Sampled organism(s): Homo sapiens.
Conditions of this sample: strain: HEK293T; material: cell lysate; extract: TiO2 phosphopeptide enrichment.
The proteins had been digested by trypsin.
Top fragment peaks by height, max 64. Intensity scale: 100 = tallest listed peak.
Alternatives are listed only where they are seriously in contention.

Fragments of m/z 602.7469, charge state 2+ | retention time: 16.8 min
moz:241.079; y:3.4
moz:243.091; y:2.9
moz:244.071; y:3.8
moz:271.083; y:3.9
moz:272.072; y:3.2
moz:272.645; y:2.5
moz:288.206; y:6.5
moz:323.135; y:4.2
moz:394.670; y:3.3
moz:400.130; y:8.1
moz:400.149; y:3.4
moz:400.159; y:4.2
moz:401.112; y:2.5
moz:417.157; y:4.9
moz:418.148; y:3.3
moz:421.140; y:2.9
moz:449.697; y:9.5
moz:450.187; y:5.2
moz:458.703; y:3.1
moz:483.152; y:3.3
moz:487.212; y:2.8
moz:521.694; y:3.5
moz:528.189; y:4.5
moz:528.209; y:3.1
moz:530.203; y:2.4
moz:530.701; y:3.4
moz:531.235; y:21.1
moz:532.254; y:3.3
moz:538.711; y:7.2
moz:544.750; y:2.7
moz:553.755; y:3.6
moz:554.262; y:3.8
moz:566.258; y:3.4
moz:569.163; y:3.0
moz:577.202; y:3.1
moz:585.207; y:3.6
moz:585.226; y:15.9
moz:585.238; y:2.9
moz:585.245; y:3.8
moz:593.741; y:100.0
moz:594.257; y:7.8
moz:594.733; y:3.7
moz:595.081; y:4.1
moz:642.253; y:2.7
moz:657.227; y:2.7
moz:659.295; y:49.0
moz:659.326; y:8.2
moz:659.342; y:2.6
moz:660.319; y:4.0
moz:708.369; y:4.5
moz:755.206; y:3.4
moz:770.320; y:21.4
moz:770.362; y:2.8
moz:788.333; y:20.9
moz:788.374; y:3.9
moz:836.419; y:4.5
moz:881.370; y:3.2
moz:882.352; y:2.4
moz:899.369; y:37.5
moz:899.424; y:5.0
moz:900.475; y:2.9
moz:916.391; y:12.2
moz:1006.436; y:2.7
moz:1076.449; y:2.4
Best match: QC[+57.0215]QEGAY[+79.9663]LR
Estimated confidence: almost certain
Molecular formula: C46H74N15O19PS; Calculated mass: 1203.4744 Da; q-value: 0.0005; Measured neutral mass: 1203.479 Da; Stretches of unproven order: G5-A6, L8-R9
Fragment annotation:
y2 +LR: 288.206
y3 +Y[+79.9663]: 531.235
y5 +GA: 659.295
y6 +E: 788.333
y6(2+): 394.670
y7 +Q: 916.391
y7(2+): 458.703
y8(2+) +C[+57.0215]: 538.711
b3 +QC[+57.0215]Q: 417.157
y4-NH3: 585.245
y5-NH3: 642.253
y6-H2O: 770.320
y7-NH3: 899.369
y7-H2O(2+): 449.697
y7-NH3(2+): 450.187
y8-NH3(2+): 530.203
b2-H2O: 271.083
b2-NH3: 272.072
b3-NH3: 400.130
b4-H2O: 528.189
b5-H2O: 585.207
b6-NH3: 657.227
precursor-H3PO4(2+): 553.755
precursor-H2O(2+): 593.741
precursor-H3PO4(2+)+i: 554.262